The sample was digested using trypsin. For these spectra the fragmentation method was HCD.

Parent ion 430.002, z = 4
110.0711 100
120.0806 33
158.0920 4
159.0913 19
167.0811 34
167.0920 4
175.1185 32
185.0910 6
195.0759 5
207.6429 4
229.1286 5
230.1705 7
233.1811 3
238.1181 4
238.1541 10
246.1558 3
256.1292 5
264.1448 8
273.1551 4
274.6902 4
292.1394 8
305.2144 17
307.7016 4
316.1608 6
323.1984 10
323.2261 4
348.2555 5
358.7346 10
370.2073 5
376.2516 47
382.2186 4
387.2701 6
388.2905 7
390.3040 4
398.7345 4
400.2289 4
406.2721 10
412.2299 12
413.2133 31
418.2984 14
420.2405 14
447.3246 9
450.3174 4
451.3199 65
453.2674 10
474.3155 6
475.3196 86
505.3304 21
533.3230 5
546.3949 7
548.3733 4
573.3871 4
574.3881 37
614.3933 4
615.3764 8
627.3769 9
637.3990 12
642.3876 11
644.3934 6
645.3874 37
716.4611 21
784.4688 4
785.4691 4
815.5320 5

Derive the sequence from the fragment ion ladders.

The precursor sits at m/z 430.002 with charge 4+, so the neutral mass is 1715.979 Da.

The y series goes from the C-terminus, and its starting value is water plus a proton (19.018):
y1 451.3199: +432.3021 = K(+304.21)
y2 637.3990: +186.0791 = W
y3 784.4688: +147.0698 = F
Difference between MH+ and the last y ion: 932.52 = an unread stretch

Stepping through the b ions from the N-terminus, beginning from a proton (1.007):
b1 418.2984: +417.2911 = L/I with the terminal +304.21
b2 505.3304: +87.0320 = S
b3 642.3876: +137.0572 = H

Given the precursor mass, the b ion at 642.3876 and the y ion at 784.4688 break bonds that are 291.14 apart: a gap that may be Q + Y (this step gives no order)

Combined: [TMTpro]-LSH(291.14 Da)FWK[TMTpro]. These steps give only the mass of each gap. L stands for leucine or isoleucine, which have the same mass.

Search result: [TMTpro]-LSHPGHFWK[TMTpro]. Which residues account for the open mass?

PGH weighs 291.133, for the gap of 291.14.
Its calculated mass is 1715.976 Da, and the precursor gives 1715.979.

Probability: 99%
Marked peaks:
451.3199	y1
637.3990	y2
784.4688	y3
418.2984	b1
505.3304	b2
642.3876	b3
398.7345	b5(2+)
390.3040	a1
614.3933	a3
292.1394	int(HPG)
110.0711	Imm-H
120.0806	Imm-F
159.0913	Imm-W
305.2144	tag ion